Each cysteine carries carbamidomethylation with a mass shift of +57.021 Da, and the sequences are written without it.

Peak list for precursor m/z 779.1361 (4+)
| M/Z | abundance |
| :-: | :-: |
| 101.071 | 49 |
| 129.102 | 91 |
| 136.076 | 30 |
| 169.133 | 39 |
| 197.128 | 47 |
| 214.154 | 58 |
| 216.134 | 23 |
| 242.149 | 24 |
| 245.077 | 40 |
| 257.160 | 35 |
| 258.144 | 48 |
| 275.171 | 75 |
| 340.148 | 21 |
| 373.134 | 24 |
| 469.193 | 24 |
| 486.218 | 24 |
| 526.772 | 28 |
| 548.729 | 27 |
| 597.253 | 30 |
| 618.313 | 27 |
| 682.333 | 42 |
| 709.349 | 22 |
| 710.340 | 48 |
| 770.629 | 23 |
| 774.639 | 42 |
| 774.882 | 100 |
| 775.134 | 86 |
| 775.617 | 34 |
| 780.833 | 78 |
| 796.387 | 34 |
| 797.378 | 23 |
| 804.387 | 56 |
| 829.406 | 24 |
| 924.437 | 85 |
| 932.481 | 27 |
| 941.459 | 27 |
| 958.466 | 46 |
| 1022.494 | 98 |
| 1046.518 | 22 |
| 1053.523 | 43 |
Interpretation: QLDEQLSKQPVGNQEMENLKWEVDQK, 90%
Mods: none
Chemical formula: C133H213N37O47S
Precursor mass error: +0.6 ppm
Bonds covered: 10 of 25
Source protein: Golgin subfamily A member 3 (GOLGA3, Q08378)
Residues: 1271-1296
Organism: Homo sapiens
Annotation: {"a1": 101.07, "y1-H2O": 129.10, "int(PV-CO)": 169.13, "int(PV)": 197.13, "a2": 214.15, "int(SK)": 216.13, "b2": 242.15, "int(DE)": 245.08, "y2-H2O": 257.16, "y2-NH3": 258.14, "y2": 275.17, "b3-NH3": 340.15, "int(DEQ)": 373.13, "b4-NH3": 469.19, "b4": 486.22, "b9-H2O(2+)": 526.77, "b5-NH3": 597.25, "y5": 618.31, "b6-H2O": 709.35, "y11(2+)": 710.34, "p-H2O(4+)": 774.64, "y20(3+)": 796.39, "y6": 804.39, "y15(2+)": 924.44, "y7": 932.48, "y17(2+)": 1022.49, "b9-NH3": 1053.52}

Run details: This sample is of Homo sapiens origin. Enzyme: trypsin. The method of fragmentation was HCD.